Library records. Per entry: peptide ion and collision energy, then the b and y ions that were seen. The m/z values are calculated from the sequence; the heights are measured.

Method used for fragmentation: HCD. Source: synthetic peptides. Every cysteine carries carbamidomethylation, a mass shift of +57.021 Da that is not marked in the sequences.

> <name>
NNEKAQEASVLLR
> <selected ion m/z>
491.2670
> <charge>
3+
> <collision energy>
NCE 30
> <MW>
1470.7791
idx  m/z (Th)  Relative intensity  assignment
1  587.388  999  y5+
2  401.287  569  y3+
3  658.425  470  y6+
4  557.268  350  b5+
5  787.467  350  y7+
6  500.355  290  y4+
7  685.326  260  b6+
8  814.369  250  b7+
9  486.231  220  b4+
10  288.203  170  y2+
11  175.119  160  y1+
12  279.138  80  b5++
13  343.167  70  b6++
14  407.688  70  b7++
15  885.406  50  b8+
16  243.619  30  b4++
17  557.833  30  y10++
18  972.438  30  b9+
19  915.526  20  y8+
20  294.197  10  y5++
21  329.716  10  y6++

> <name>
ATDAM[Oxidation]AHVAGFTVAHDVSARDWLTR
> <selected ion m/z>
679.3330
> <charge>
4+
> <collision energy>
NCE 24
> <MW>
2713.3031
idx  m/z (Th)  Relative intensity  assignment
1  680.322  999  b14++
2  848.080  179  y23+++
3  678.344  77  y11++
4  173.092  51  b2+
5  713.863  51  y12++
6  763.397  26  y13++
7  809.738  26  y22+++
8  881.763  26  y24+++

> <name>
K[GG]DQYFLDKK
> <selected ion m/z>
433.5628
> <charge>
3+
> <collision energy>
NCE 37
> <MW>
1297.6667
idx  m/z (Th)  Relative intensity  assignment
1  275.208  999  y2+
2  503.319  729  y4+
3  390.235  559  y3+
4  650.387  490  y5+
5  147.113  320  y1+
6  486.231  240  b3+
7  358.172  170  b2+
8  813.451  150  y6+
9  649.294  120  b4+
10  138.108  50  y2++
11  252.163  50  y4++
12  1056.536  50  y8+
13  325.697  40  y5++
14  941.509  30  y7+
15  528.772  20  y8++

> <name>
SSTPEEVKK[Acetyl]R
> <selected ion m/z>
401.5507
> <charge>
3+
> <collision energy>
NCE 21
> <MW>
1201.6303
idx  m/z (Th)  Relative intensity  assignment
1  464.267  999  y7++
2  514.790  609  y8++
3  558.306  140  y9++
4  175.071  90  b2+
5  415.740  50  y6++
6  701.430  30  y5+
7  351.219  20  y5++
8  175.119  10  y1+
9  286.698  10  y4++
10  830.473  10  y6+

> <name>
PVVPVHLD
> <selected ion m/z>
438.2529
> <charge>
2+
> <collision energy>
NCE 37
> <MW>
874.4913
idx  m/z (Th)  Relative intensity  assignment
1  197.128  999  b2+
2  384.188  769  y3+
3  580.309  280  y5+
4  296.197  270  b3+
5  393.250  140  b4+
6  492.318  100  b5+
7  679.377  100  y6+
8  247.129  70  y2+
9  483.256  60  y4+
10  315.192  40  b6++
11  290.658  10  y5++
12  778.446  10  y7+

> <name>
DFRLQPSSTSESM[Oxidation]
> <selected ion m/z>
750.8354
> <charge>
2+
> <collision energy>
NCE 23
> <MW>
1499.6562
idx  m/z (Th)  Relative intensity  assignment
1  660.346  999  b5+
2  841.324  699  y8+
3  253.085  559  y2+
4  166.053  290  y1+
5  1248.585  220  b11+
6  469.160  130  y4+
7  1032.511  120  b9+
8  931.463  100  b8+
9  570.208  90  y5+
10  844.431  90  b7+
11  1119.543  80  b10+
12  1335.618  80  b12+
13  532.288  70  b4+
14  419.204  60  b3+
15  657.240  60  y6+
16  668.312  60  b12++
17  382.128  50  y3+
18  757.399  30  b6+
19  969.383  30  y9+
20  624.796  20  b11++
21  1082.467  20  y10+
22  619.788  10  y11++

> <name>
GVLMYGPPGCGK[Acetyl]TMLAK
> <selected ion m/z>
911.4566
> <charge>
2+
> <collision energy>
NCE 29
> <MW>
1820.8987
idx  m/z (Th)  Relative intensity  assignment
1  601.307  999  y11++
2  270.181  989  b3+
3  1201.607  899  y11+
4  1258.628  849  y12+
5  1104.554  360  y10+
6  1421.692  230  y13+
7  218.150  190  y2+
8  629.818  180  y12++
9  1007.501  180  y9+
10  401.222  170  b4+
11  147.113  140  y1+
12  157.097  60  b2+
13  552.781  60  y10++
14  790.449  60  y7+
15  331.234  50  y3+
16  462.274  50  y4+
17  563.322  50  y5+
18  1552.732  50  y14+
19  621.307  40  b6+
20  711.349  40  y13++

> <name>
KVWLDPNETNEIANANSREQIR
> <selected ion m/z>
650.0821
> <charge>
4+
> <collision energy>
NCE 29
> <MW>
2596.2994
idx  m/z (Th)  Relative intensity  assignment
1  579.802  999  y10++
2  757.887  879  y13++
3  636.344  719  y11++
4  700.866  470  y12++
5  808.411  370  y14++
6  642.361  350  b5+
7  544.284  180  y9++
8  982.499  150  b8+
9  853.457  140  b7+
10  527.334  120  b4+
11  872.932  110  y15++
12  652.656  100  y17+++
13  663.820  90  b11++
14  491.753  80  b8++
15  1083.547  60  b9+
16  228.171  50  b2+
17  414.250  50  b3+
18  487.262  50  y8++
19  929.954  50  y16++
20  542.277  30  b9++
21  978.480  30  y17++
22  1326.632  30  b11+
23  175.119  10  y1+
24  599.299  10  b10++
25  685.008  10  b18+++
26  690.998  10  y18+++
27  739.414  10  b6+
28  1197.590  10  b10+

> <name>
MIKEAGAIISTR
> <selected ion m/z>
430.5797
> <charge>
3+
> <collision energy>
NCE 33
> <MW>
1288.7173
idx  m/z (Th)  Relative intensity  assignment
1  476.283  999  y4+
2  363.199  909  y3+
3  175.119  240  y1+
4  701.365  180  b7+
5  589.367  140  y5+
6  276.167  90  y2+
7  917.505  60  y9+
8  788.462  50  y8+
9  814.449  50  b8+
10  238.645  40  y4++
11  459.256  40  y9++
12  523.304  40  y10++
13  630.328  40  b6+
14  245.132  30  b2+
15  717.425  30  y7+
16  502.269  20  b4+
17  573.307  20  b5+
18  660.404  20  y6+

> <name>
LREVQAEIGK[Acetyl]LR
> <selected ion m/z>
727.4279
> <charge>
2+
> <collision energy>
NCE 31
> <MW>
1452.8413
idx  m/z (Th)  Relative intensity  assignment
1  1184.663  999  y10+
2  826.442  979  b7+
3  175.119  919  y1+
4  628.414  809  y5+
5  956.552  769  y8+
6  1166.653  689  b10+
7  828.494  679  y7+
8  1055.621  549  y9+
9  1279.737  529  b11+
10  939.526  470  b8+
11  757.457  410  y6+
12  515.330  360  y4+
13  270.192  350  b2+
14  498.303  340  b4+
15  697.399  280  b6+
16  996.547  280  b9+
17  670.886  260  y11++
18  399.235  240  b3+
19  626.362  230  b5+
20  288.203  160  y2+
21  583.830  160  b10++
22  458.309  60  y3+

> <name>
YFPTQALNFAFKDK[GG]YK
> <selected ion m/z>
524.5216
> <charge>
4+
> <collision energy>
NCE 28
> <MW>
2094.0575
idx  m/z (Th)  Relative intensity  assignment
1  637.830  999  y9++
2  595.649  539  y14+++
3  729.891  390  y11++
4  708.335  350  b6+
5  694.372  310  y10++
6  580.809  290  y8++
7  507.274  270  y7++
8  147.113  210  y1+
9  311.139  200  b2+
10  793.920  180  y12++
11  942.504  160  y6+
12  1013.541  150  y7+
13  471.756  140  y6++
14  637.298  140  b5+
15  844.444  120  y13++
16  795.436  100  y5+
17  463.250  60  y10+++
18  486.930  60  y11+++
19  821.419  60  b7+

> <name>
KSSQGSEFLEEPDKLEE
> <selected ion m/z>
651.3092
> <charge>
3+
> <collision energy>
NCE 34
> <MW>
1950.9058
idx  m/z (Th)  Relative intensity  assignment
1  148.060  999  y1+
2  730.362  706  y6+
3  851.389  654  b8+
4  704.321  482  b7+
5  365.685  448  y6++
6  964.473  189  b9+
7  633.309  172  y5+
8  518.282  121  y4+
9  1093.516  121  b10+
10  988.447  103  y8+
11  1222.559  103  b11+
12  838.412  86  b15++
13  859.404  86  y7+
14  902.934  69  b16++
15  575.278  52  b6+
16  216.134  34  b2+
17  426.198  34  b8++
18  431.225  34  b4+
19  660.309  34  b12++